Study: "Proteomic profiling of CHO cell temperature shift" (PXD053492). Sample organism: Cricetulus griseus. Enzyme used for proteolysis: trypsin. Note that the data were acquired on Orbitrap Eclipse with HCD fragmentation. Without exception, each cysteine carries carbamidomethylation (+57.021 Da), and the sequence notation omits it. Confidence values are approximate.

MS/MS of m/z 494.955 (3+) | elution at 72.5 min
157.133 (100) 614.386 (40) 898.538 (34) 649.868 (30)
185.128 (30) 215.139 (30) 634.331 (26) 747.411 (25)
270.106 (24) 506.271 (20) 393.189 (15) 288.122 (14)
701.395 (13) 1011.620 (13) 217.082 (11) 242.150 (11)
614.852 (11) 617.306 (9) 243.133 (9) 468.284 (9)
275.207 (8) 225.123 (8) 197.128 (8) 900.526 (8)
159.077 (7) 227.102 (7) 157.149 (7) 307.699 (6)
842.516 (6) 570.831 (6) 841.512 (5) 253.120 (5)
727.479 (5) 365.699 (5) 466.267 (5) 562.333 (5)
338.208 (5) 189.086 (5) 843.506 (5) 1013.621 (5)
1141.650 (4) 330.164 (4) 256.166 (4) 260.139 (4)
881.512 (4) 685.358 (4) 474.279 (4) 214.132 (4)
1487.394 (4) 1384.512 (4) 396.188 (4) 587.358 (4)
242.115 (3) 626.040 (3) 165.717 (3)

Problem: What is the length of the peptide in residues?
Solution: Residues: 14.

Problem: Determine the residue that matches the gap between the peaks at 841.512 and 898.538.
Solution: Peak-to-peak difference 57.026; matches glycine (G), residue mass 57.021.

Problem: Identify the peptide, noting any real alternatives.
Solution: AIASELGNLPELKK (99%)

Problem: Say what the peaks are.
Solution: 275.207 is y2, 614.386 is y5, 307.699 is y5^2, 841.512 is y7, 898.538 is y8, 1011.620 is y9, 570.831 is y10^2, 649.868 is y12^2, 185.128 is b2, 256.166 is b3, 881.512 is y8-NH3, 157.133 is a2, 159.077 is internal AS, 189.086 is internal SE-CO, 215.139 is internal EL-CO, 217.082 is internal SE, 225.123 is internal EL-H2O, 227.102 is internal PE, 243.133 is internal EL, 330.164 is internal SEL, 468.284 is internal PELK, 842.516 is y7 M+1

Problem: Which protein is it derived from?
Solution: Leucine--tRNA ligase, cytoplasmic (Lars1, A0A9J7JD54), residues 973 to 986 (shared; other genes: 2).

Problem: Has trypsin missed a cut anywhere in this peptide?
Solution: Yes: after K13 (1 in all).

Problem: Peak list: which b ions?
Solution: b2 and b3.

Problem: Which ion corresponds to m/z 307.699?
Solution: The ion y5^2 accounts for m/z 307.699: the last 5 residues (PELKK), charge 2+.